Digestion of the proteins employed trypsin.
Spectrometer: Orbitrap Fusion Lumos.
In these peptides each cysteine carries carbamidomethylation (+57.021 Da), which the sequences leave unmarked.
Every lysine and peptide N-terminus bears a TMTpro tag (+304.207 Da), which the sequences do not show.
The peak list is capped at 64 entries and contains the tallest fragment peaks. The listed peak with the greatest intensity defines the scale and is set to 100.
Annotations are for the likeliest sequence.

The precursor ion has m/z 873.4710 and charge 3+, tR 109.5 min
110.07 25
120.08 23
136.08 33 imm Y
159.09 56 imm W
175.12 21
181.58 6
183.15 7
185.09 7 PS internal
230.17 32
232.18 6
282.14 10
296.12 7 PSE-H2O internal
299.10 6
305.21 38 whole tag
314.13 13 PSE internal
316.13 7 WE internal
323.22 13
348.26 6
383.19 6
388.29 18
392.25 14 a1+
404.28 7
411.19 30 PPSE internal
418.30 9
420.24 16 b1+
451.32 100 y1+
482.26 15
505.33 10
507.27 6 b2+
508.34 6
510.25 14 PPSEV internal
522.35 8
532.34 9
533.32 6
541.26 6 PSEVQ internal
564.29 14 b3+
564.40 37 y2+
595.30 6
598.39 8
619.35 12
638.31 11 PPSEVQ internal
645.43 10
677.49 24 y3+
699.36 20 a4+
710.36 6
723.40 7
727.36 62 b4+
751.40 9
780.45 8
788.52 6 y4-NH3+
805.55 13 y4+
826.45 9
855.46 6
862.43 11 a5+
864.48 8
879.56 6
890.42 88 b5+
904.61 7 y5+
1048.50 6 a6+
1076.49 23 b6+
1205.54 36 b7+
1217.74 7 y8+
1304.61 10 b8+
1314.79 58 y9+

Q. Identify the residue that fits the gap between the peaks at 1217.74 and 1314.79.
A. The separation is 97.05, consistent with proline (P) at residue mass 97.05.

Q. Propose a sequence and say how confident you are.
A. DSGYYWEVPPSEVQLLK
Confidence: 99%

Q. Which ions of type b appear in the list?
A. b1, b2, b3, b4, b5, b6, b7 and b8.

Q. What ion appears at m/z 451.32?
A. m/z 451.32 corresponds to y1+, i.e. the last residue (K), charge 1+.

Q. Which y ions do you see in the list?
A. y1, y2, y3, y4, y5, y8 and y9.

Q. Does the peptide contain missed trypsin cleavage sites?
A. Zero.